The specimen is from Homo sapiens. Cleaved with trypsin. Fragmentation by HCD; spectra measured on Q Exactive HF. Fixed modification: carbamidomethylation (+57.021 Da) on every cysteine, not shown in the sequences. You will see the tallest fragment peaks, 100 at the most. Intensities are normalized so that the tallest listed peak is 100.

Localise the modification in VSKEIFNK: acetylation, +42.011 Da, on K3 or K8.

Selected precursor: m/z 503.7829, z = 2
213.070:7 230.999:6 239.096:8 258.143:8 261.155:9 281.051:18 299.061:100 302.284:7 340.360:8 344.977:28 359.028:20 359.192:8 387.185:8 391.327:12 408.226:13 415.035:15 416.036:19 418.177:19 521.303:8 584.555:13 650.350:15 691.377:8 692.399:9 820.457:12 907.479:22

Position of the modification: K3. Written out: VSK[Acetyl]EIFNK. Evidence: y2 at 261.155, y3 at 408.226 and y5 at 650.350. Fits K3. Does not fit K8.

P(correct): 99%
Peak identities: 261.155 -> y2, 408.226 -> y3, 521.303 -> y4, 650.350 -> y5, 820.457 -> y6, 907.479 -> y7